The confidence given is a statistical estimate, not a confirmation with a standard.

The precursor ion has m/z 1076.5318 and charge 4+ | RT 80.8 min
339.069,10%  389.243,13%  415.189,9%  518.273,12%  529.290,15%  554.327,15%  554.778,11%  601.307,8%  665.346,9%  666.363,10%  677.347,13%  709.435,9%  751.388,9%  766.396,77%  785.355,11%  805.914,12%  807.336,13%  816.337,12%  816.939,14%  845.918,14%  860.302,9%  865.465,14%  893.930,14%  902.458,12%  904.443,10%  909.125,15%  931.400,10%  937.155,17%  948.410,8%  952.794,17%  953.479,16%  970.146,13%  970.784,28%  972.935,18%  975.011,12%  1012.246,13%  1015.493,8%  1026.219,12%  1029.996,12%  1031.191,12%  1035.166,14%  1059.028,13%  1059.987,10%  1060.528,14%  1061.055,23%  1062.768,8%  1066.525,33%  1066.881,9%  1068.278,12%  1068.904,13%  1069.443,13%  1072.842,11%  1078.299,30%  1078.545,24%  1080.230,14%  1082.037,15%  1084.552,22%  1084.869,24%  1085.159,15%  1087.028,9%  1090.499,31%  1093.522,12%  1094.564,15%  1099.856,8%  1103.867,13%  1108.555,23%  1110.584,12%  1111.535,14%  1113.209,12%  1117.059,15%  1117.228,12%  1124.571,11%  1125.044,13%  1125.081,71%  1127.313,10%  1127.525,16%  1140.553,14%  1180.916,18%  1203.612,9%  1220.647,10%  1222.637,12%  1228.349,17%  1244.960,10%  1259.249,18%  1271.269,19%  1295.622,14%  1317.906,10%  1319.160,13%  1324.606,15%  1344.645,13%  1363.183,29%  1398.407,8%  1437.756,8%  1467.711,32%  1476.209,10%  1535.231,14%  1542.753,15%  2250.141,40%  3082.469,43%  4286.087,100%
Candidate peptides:
1. LFGPTGIGALYGKEDLLNEMQPYQSGGNMIQDVTFEEIK (prob. 0.90)
PTMs: none; Monoisotopic mass: 4302.0865 Da; Mass error: +2.7 ppm; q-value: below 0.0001; Protein's organism: Flavobacterium johnsoniae
Labelled peaks:
389.243  y3
518.273  y4
665.346  y5
766.396  y6
865.465  y7
1108.555  y9
554.778  y9++
816.939  b16++
1060.528  b20++
1124.571  b21++
1476.209  b28++
3082.469  b29
1203.612  y10-H2O
751.388  b15-H2O++
1467.711  b28-NH3++

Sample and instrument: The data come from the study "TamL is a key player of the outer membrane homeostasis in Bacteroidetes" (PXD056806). The specimen is from Flavobacterium johnsoniae. Recorded for this sample: medium: CYE medium. The sample was digested using trypsin. Spectra from timsTOF Pro.